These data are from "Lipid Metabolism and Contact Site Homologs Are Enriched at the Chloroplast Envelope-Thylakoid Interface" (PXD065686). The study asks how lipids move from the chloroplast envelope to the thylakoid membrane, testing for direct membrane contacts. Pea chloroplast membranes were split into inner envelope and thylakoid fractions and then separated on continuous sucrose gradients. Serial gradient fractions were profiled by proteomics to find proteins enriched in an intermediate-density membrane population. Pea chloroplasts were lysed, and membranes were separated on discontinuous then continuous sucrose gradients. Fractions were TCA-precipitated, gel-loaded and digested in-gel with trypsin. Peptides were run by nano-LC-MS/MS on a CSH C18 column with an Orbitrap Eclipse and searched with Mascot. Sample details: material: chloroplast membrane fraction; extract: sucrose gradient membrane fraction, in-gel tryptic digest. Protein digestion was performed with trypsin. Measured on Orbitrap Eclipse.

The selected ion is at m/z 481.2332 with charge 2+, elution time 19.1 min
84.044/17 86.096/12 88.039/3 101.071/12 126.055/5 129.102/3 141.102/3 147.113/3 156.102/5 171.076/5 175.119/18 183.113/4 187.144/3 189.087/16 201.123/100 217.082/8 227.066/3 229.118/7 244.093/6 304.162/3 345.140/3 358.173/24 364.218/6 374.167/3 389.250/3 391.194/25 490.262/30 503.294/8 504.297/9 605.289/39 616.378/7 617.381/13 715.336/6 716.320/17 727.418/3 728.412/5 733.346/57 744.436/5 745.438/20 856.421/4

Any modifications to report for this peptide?
Nope.

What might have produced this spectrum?
DIQDVSER
Estimated probability: 99%

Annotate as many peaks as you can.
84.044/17[imm E-H2O] 86.096/12[imm L/I] 88.039/3[a1] 101.071/12[imm Q] 126.055/5[n/a] 129.102/3[n/a] 141.102/3[n/a] 147.113/3[n/a] 156.102/5[n/a] 171.076/5[n/a] 175.119/18[y1] 183.113/4[n/a] 187.144/3[n/a] 189.087/16[n/a] 201.123/100[a2] 217.082/8[n/a] 227.066/3[n/a] 229.118/7[b2] 244.093/6[int(QD)] 304.162/3[y2] 345.140/3[n/a] 358.173/24[y6-H2O^2] 364.218/6[n/a] 374.167/3[y3-NH3] 389.250/3[n/a] 391.194/25[y3] 490.262/30[y4] 503.294/8[n/a] 504.297/9[n/a] 605.289/39[y5] 616.378/7[n/a] 617.381/13[n/a] 715.336/6[y6-H2O] 716.320/17[y6-NH3] 727.418/3[n/a] 728.412/5[n/a] 733.346/57[y6] 744.436/5[n/a] 745.438/20[n/a] 856.421/4[n/a]
Probably mixed in: SEQLNTIR, 2+, precursor 480.76. Ions: b2 217.082 | b3 345.140 | y3 389.250 | y4 503.294 | y5 616.378 | y6 744.436